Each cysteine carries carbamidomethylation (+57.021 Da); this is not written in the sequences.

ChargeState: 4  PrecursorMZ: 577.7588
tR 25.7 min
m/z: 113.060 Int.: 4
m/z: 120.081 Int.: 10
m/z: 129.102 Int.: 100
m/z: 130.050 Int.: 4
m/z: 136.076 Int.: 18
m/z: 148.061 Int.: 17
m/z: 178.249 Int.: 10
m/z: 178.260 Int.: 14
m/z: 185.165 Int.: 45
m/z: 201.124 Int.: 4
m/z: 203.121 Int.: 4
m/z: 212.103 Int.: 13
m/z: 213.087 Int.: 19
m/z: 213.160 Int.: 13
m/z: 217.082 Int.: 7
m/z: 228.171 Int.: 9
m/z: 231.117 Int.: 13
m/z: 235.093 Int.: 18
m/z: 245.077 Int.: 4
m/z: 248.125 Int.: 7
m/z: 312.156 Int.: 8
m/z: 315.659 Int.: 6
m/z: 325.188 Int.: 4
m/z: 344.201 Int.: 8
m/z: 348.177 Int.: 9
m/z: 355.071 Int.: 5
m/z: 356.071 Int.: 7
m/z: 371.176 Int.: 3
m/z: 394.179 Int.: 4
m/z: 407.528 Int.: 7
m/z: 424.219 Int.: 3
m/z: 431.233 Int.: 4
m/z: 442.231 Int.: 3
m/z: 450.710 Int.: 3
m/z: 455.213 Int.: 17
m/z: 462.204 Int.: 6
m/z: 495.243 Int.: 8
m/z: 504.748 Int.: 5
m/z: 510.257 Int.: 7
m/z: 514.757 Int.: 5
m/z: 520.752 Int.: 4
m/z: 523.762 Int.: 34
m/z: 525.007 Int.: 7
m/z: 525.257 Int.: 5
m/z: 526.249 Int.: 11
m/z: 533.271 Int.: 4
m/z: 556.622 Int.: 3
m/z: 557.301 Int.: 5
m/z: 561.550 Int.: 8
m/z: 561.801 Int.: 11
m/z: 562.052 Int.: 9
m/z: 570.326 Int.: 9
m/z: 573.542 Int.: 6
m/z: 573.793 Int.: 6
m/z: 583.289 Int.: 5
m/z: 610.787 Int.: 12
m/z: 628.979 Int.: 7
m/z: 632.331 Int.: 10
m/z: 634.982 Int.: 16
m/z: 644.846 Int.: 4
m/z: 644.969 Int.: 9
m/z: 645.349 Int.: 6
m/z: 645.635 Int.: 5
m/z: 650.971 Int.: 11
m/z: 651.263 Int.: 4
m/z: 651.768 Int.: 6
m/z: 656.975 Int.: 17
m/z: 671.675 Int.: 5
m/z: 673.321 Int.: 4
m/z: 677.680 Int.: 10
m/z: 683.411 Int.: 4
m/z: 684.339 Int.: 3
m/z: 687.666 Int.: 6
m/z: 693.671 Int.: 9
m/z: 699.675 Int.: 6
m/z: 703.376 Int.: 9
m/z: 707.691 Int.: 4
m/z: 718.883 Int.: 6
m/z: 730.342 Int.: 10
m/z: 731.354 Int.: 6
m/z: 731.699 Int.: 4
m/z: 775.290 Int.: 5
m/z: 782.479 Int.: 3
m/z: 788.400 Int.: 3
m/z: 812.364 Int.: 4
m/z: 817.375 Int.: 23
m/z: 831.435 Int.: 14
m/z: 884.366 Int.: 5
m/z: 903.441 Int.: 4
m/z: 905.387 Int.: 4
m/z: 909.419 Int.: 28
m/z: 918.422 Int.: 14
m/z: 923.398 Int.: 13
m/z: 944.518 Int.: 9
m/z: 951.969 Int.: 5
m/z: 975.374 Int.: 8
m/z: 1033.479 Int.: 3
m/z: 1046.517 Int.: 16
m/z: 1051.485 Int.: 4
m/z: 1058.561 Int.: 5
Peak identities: 130.050 is y(1)-H2O, 148.061 is y(1), 217.082 is a(2), 245.077 is b(2), 407.528 is y(11)(3+), 455.213 is y(8)(2+), 504.748 is y(9)(2+), 610.787 is y(11)(2+), 812.364 is y(7), 909.419 is y(8), 975.374 is b(8)
Sequence: DETKPEDCIPDVPGNEHARE 90%
Mods: only the fixed ones | Molecular formula: C94H146N28O38S | Monoisotopic mass: 2307.0074 Da | Bonds covered: 7 of 19 | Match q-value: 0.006 | Protein match: Retinitis pigmentosa 9 protein (RP9, Q8TA86)

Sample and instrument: The sample was obtained from Homo sapiens. Sample details: material: cell lysate affinity pull-down; extract: anti-HA pull-down. Cleavage enzyme: Glu-C. How were the spectra acquired? On Orbitrap Fusion Lumos, using HCD.